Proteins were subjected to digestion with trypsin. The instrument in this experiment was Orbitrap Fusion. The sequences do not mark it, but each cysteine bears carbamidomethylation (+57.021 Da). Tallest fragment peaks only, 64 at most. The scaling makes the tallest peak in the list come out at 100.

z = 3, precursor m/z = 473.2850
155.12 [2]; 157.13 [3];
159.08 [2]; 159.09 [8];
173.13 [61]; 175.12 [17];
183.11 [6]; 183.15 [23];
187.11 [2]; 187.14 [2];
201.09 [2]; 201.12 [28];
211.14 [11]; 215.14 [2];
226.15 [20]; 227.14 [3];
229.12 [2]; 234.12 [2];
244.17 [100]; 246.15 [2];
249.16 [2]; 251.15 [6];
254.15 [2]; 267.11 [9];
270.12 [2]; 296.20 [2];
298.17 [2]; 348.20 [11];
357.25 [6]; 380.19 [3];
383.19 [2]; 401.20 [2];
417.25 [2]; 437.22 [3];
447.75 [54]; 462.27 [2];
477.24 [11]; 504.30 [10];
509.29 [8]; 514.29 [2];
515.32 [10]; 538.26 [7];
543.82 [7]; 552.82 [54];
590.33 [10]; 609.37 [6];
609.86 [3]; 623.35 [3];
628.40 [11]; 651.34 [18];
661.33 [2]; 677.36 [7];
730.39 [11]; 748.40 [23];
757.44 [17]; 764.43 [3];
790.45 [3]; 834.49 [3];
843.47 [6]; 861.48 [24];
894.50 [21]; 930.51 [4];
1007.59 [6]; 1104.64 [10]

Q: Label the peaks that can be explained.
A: y2 (244.17) | y3 (357.25) | y5 (515.32) | y6 (628.40) | y7 (757.44) | y8 (894.50) | y8++ (447.75) | y9 (1007.59) | y9++ (504.30) | y10 (1104.64) | y10++ (552.82) | y11++ (609.37) | b2 (201.12) | b7 (790.45) | y2-H2O (226.15) | y2-NH3 (227.14) | y5-H2O++ (249.16) | y10-H2O++ (543.82) | b2-H2O (183.11) | b3-H2O (296.20) | a2 (173.13) | internal-SA (159.08) | internal-IP-CO (183.15) | internal-IP (211.14) | internal-LH (251.15) | internal-HE (267.11) | internal-SIP (298.17) | internal-PLH (348.20) | internal-LHE (380.19) | internal-ELSA (401.20) | internal-PLHE (477.24) | internal-PLHEL (590.33) | internal-PLHELS (677.36)

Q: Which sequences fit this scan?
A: ISIPLHELSALPK (confidence 99%)

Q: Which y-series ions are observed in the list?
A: y2, y3, y5, y6, y7, y8, y9, y10 and y11.

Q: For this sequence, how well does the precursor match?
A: Computed m/z 473.2853, giving -0.6 ppm error.

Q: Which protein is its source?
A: Major capsid protein, HK97 family (SPO2261, Q5LR69, Ruegeria pomeroyi), residues 175 to 187.

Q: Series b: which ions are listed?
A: b2 and b7.